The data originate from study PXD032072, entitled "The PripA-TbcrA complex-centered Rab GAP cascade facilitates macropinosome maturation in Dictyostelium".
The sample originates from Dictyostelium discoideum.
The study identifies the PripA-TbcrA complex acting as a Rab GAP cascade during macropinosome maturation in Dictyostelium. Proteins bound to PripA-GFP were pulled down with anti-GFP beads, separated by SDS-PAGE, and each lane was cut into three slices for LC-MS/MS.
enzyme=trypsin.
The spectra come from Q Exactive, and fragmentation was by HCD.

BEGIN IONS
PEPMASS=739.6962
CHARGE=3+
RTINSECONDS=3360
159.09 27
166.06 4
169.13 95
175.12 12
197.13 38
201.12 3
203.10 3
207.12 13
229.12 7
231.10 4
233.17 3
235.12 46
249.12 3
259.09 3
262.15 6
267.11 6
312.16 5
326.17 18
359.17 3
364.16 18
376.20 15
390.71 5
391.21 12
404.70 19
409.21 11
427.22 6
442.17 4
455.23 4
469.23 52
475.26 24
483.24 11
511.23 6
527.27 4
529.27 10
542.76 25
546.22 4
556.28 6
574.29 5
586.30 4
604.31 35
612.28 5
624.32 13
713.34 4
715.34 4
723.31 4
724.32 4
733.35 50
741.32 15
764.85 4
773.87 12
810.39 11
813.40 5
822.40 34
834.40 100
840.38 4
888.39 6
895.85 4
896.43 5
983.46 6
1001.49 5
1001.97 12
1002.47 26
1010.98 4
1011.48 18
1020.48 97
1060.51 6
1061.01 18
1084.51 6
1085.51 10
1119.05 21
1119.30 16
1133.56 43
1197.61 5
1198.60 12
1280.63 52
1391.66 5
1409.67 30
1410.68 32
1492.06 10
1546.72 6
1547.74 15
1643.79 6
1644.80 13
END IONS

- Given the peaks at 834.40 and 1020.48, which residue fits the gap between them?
  The match is tryptophan (W): gap 186.08, residue mass 186.08.

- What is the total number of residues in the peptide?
  It contains 18 residues.

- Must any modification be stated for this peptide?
  No modification to report.

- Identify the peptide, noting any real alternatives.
  PVETFPHEFLWTEEVNSR (prob. 99%)

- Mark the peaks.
  y1 at 175.12, y2 at 262.15, y3 at 376.20, y4 at 475.26, y5 at 604.31, y6 at 733.35, y7 at 834.40, y8 at 1020.48, y9 at 1133.56, y10 at 1280.63, y11 at 1409.67, y12 at 1546.72, y12^2 at 773.87, y13 at 1643.79, y13^2 at 822.40, y16^2 at 1010.98, y17^2 at 1060.51, b2 at 197.13, b3 at 326.17, b4 at 427.22, b5 at 574.29, b7^2 at 404.70, b8^2 at 469.23, b9 at 1084.51, b9^2 at 542.76, b10 at 1197.61, y3-NH3 at 359.17, y5-H2O at 586.30, y6-H2O at 715.34, y8-H2O at 1002.47, y11-H2O at 1391.66, y13-H2O^2 at 813.40, y16-H2O^2 at 1001.97, b4-H2O at 409.21, b5-H2O at 556.28, a2 at 169.13, int VE-CO at 201.12, int ET-CO at 203.10, int PH-CO at 207.12, int VE at 229.12, int ET at 231.10, int PH at 235.12, int TF at 249.12, int EE at 259.09, int HE at 267.11, int PHE at 364.16, int TFPH at 483.24, int FPHE at 511.23, int HEFL at 527.27, int WTEE at 546.22, int PHEFL at 624.32, int PHEFLW at 810.39, immonium W at 159.09, y11 M+1 at 1410.68

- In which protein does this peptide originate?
  PH domain-containing protein DDB_G0275795 (DDB_G0275795, Q1ZXL0), residues 576 to 593.

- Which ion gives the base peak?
  m/z 834.40 is y7: the last 7 residues (TEEVNSR), charge 1+.

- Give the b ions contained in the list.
  b2, b3, b4, b5, b7, b8, b9 and b10.

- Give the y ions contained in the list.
  y1, y2, y3, y4, y5, y6, y7, y8, y9, y10, y11, y12, y13, y16 and y17.